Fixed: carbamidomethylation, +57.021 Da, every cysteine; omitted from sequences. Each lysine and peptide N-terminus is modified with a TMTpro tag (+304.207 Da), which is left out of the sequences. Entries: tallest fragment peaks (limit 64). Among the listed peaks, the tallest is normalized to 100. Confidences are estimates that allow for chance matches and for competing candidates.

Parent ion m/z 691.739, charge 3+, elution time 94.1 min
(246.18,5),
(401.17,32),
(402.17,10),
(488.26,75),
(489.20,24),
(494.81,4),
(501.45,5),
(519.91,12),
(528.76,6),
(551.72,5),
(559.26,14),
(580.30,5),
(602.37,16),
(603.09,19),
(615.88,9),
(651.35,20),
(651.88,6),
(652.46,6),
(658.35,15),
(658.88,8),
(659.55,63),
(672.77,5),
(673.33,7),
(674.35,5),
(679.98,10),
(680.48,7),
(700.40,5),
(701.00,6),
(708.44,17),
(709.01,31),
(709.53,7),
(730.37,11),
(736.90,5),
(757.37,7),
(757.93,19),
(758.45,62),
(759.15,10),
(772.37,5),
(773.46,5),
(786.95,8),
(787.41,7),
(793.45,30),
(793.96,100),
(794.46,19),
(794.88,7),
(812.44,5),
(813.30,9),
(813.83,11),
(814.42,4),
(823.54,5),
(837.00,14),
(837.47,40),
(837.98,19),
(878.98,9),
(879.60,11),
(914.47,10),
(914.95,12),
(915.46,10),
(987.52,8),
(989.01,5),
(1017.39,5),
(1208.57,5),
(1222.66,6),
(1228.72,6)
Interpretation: LLQAPGTAFLVVASPER, confident
Calculated monoisotopic mass: 2072.1955 Da; Share of listed intensity explained: 46%; Bonds covered: 9 of 16; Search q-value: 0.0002; From protein: Arsenical pump-driving ATPase (KY5_4332c, A0A291QC27); Taxon: Streptomyces formicae; Observed mass: 2072.195 Da
Peak annotations:
ion	m/z
y3	401.17
y3 isotope	402.17
y4	488.26
y4 isotope	489.20
b8-H2O 2+	519.91
b8 2+	528.76
y5	559.26
b9 2+	602.37
y6	658.35
b10 2+	658.88
b4	730.37
y7	757.37
b12 2+	758.45
y15 2+	772.37
b13 2+	793.96
b14 2+	837.47

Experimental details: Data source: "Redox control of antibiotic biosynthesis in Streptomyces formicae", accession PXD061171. The specimen is from Streptomyces formicae. Conditions of this sample: material: whole-cell biomass; medium: SFM agar; time: 5 days growth. Proteins were subjected to digestion with trypsin. For these measurements the instrument was Orbitrap Eclipse and fragmentation was done by CID. Fragment tolerance: 0.5 m/z.